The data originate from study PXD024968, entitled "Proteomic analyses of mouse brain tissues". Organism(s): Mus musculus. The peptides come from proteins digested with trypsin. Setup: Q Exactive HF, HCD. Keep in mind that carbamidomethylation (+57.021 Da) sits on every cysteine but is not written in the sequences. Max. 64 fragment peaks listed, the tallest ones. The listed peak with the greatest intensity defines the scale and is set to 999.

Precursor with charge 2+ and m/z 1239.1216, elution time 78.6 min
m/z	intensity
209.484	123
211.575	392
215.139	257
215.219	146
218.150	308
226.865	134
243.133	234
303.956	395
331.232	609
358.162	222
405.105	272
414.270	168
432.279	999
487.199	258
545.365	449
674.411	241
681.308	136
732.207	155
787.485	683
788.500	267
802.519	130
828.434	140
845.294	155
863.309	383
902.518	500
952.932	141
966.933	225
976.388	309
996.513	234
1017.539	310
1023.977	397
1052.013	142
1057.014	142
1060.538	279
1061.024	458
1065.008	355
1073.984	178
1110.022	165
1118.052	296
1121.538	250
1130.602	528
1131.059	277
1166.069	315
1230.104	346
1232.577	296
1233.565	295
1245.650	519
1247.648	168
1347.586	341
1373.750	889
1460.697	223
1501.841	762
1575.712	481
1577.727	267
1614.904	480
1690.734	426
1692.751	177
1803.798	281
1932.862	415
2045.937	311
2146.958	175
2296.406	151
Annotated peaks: 218.150 (y(2) +AK), 331.232 (y(3) +L), 432.279 (y(4) +T), 545.365 (y(5) +L), 674.411 (y(6) +E), 787.485 (y(7) +L), 902.518 (y(8) +D), 1017.539 (y(9) +D), 1130.602 (y(10) +I), 1245.650 (y(11) +D), 1373.750 (y(12) +K), 1501.841 (y(13) +K), 1614.904 (y(14) +L), 1060.538 (y(18)(2+)), 1118.052 (y(19)(2+) +D), 243.133 (b(2) +LE), 358.162 (b(3) +D), 487.199 (b(4) +E), 863.309 (b(7) +CSE), 976.388 (b(8) +L), 1232.577 (b(10) +KK), 1347.586 (b(11) +D), 1460.697 (b(12) +I), 1575.712 (b(13) +D), 1690.734 (b(14) +D), 1803.798 (b(15) +L), 1932.862 (b(16) +E), 966.933 (b(16)(2+)), 2045.937 (b(17) +L), 2146.958 (b(18) +T), 1073.984 (b(18)(2+)), 1166.069 (b(20)(2+) +LA), 414.270 (y(4)-H2O), 1052.013 (y(18)-NH3(2+)), 845.294 (b(7)-H2O), 1065.008 (b(18)-H2O(2+)), 1121.538 (b(19)-H2O(2+)), 215.139 (a(2)), 1230.104 (precursor-H2O(2+)), 405.105 (int. DEC)
Sequence: LEDECSELKKDIDDLELTLAK (0.99)
Mods: only the fixed ones | Molecular formula: C105H177N25O41S | Mass error: +1.3 ppm | Share of listed intensity explained: 75% | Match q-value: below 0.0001 | Observed mass: 2476.229 Da | Order taken from the database: L1-E2, C5-E7